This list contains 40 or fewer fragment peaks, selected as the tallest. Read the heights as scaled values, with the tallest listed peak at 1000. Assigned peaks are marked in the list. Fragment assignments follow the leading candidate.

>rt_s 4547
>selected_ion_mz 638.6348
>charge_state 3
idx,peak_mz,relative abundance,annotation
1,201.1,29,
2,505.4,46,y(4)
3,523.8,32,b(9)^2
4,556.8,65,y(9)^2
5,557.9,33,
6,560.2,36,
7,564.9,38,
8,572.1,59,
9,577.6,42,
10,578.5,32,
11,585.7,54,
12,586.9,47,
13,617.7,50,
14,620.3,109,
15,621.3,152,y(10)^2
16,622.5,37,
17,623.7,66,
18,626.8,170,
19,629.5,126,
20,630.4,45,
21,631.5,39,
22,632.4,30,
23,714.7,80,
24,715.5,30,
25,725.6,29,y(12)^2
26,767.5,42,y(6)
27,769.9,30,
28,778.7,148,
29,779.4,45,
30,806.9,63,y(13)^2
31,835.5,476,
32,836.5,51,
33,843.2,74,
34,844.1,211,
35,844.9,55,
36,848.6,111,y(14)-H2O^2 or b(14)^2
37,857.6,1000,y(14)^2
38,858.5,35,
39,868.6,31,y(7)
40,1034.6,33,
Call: TVTYAHEPFTDFTE[Carbamidomethyl]AK
Probability correct: 60%
Alternatives: TVTYAHEPFTD[Carbamidomethyl]FTEAK, probability 10%
Precursor neutral mass: 1912.883 Da

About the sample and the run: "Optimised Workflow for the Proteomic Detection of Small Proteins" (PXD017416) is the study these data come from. Biological source: Bacillus subtilis subsp. subtilis str. 168. The proteins were cleaved with trypsin. Dissociation method: CID. Fragment masses are of low resolution, good to about 0.5 m/z.